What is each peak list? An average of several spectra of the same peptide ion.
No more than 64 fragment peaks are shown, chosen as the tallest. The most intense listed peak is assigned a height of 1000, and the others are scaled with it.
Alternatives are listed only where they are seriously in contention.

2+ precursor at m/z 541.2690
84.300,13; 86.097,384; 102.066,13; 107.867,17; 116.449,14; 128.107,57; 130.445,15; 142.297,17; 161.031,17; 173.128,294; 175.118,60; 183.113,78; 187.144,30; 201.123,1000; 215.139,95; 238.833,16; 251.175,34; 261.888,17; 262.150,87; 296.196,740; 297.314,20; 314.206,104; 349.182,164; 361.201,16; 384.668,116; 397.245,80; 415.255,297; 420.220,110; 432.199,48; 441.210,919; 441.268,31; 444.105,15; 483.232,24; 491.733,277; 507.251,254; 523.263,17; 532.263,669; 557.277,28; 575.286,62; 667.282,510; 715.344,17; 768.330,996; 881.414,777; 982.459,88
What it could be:
- VTITC[+57.0215]SASSR 99%
Modified residues: carbamidomethylation on C5 | Monoisotopic mass: 1080.5234 Da
Identified fragments: 201.123: b2 | 768.330: y7 | 441.210: y8^2+ | 881.414: y8 | 296.196: b3-H2O | 532.263: p-H2O^2+ | 667.282: y6 | 86.097: L/I immonium | 415.255: b4 | 173.128: a2 | 491.733: y9^2+ | 507.251: y5 | 349.182: y3 | 384.668: y7^2+ | 420.220: y4 | 314.206: b3 | 215.139: int(TI) | 982.459: y9 | 262.150: y2 | 397.245: b4-H2O | 183.113: b2-H2O | 575.286: b5 | 175.118: y1 | 187.144: int(TI-CO) | 557.277: b5-H2O | 715.344: b7-H2O

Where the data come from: The technique used to fragment the peptides was HCD.